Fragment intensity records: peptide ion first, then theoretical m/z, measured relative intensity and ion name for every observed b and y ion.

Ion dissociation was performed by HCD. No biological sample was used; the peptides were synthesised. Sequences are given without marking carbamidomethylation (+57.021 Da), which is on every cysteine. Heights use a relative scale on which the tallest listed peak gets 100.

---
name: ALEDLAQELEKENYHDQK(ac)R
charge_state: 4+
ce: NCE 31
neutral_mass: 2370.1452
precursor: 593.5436
mz: [175.119, 185.128, 314.171, 345.224, 363.188, 429.198, 444.720, 473.283, 501.741, 544.266, 566.263, 586.952, 588.310, 610.631, 630.310, 648.325, 686.668, 694.831, 725.369, 729.682, 751.373, 767.377, 815.895, 879.924, 888.432, 915.442, 971.984, 1002.475, 1029.498, 1131.518, 1259.613, 1388.655]
intensity: [9, 77, 6, 3, 17, 17, 9, 30, 9, 6, 11, 19, 39, 75, 41, 41, 45, 42, 34, 77, 63, 5, 100, 58, 13, 77, 14, 16, 12, 15, 7, 3]
ion: ["y1", "b2", "b3", "y2", "y5++", "b4", "y6++", "y3", "y7++", "y12+++", "y8++", "y13+++", "y4", "y14+++", "y9++", "y15+++", "y16+++", "y10++", "y5", "y17+++", "y11++", "y18+++", "y12++", "y13++", "y6", "y14++", "y15++", "y7", "y16++", "y8", "y9", "y10"]

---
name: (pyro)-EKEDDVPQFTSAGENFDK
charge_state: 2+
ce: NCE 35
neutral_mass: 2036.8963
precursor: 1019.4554
mz: [147.113, 240.134, 262.140, 369.177, 409.208, 484.204, 523.251, 599.231, 652.294, 670.810, 698.299, 709.315, 780.352, 835.371, 867.384, 923.411, 968.432, 1070.479, 1115.500, 1243.559, 1340.612, 1439.680]
intensity: [13, 54, 25, 34, 18, 100, 31, 84, 24, 2, 29, 45, 24, 1, 30, 3, 27, 2, 23, 5, 83, 4]
ion: ["y1", "b2", "y2", "b3", "y3", "b4", "y4", "b5", "y5", "y12++", "b6", "y6", "y7", "y15++", "y8", "b8", "y9", "b9", "y10", "y11", "y12", "y13"]

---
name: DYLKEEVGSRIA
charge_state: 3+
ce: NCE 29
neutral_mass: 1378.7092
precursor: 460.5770
mz: [203.139, 252.150, 279.098, 301.685, 359.240, 389.685, 392.182, 446.272, 494.775, 503.294, 520.277, 551.317, 589.296, 602.362, 632.848, 649.319, 731.405, 778.362, 860.447]
intensity: [1, 3, 14, 3, 3, 2, 4, 13, 21, 100, 1, 45, 1, 14, 3, 5, 8, 25, 23]
ion: ["y2", "y5++", "b2", "y6++", "y3", "b6++", "b3", "y4", "y9++", "y5", "b4", "y10++", "b10++", "y6", "y11++", "b5", "y7", "b6", "y8"]

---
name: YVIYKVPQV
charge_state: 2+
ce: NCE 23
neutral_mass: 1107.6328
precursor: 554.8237
mz: [118.086, 246.145, 263.139, 343.198, 376.223, 423.758, 442.266, 473.292, 496.284, 539.286, 570.361, 667.381, 733.424, 766.450, 846.508, 863.503, 945.577, 991.561]
intensity: [4, 2, 86, 39, 12, 16, 6, 2, 7, 2, 13, 2, 48, 15, 100, 2, 5, 6]
ion: ["y1", "y2", "b2", "y3", "b3", "y7++", "y4", "y8++", "b8++", "b4", "y5", "b5", "y6", "b6", "y7", "b7", "y8", "b8"]

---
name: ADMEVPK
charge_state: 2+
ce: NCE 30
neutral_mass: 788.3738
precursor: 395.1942
mz: [147.113, 187.071, 244.166, 302.162, 318.112, 343.234, 447.154, 472.277, 603.317, 718.344]
intensity: [8, 17, 100, 2, 2, 14, 1, 11, 22, 14]
ion: ["y1", "b2", "y2", "y5++", "b3", "y3", "b4", "y4", "y5", "y6"]